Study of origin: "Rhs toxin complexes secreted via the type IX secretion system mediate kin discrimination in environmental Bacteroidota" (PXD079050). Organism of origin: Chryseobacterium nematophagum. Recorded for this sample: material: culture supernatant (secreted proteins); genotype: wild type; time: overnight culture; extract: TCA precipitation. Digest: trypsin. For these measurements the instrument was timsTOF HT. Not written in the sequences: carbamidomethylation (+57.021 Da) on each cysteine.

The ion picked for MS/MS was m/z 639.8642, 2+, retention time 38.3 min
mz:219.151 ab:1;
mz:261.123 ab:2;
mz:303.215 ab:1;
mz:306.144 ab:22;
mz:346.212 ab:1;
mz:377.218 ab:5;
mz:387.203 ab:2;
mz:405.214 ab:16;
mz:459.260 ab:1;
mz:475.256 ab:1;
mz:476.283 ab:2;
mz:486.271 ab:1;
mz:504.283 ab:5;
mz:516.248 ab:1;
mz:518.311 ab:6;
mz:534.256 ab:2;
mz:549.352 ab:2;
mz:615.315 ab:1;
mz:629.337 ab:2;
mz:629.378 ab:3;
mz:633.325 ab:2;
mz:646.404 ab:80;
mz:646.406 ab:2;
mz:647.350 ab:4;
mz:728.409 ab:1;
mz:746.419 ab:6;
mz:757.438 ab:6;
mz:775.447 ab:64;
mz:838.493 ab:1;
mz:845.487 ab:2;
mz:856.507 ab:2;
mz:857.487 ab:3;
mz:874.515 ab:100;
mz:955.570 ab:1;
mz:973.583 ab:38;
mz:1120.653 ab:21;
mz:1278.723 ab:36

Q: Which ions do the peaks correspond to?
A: 303.215 = y2 | 549.352 = y4 | 646.404 = y5 | 775.447 = y6 | 874.515 = y7 | 973.583 = y8 | 1120.653 = y9 | 306.144 = b3 | 405.214 = b4 | 504.283 = b5 | 633.325 = b6 | 629.378 = y5-NH3 | 757.438 = y6-H2O | 856.507 = y7-H2O | 857.487 = y7-NH3 | 955.570 = y8-H2O | 387.203 = b4-H2O | 486.271 = b5-H2O | 615.315 = b6-H2O | 377.218 = a4 | 1278.723 = precursor | 346.212 = int(FVV) | 475.256 = int(FVVE)

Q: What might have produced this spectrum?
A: SAFVVEPFVRK
Estimated confidence: 99%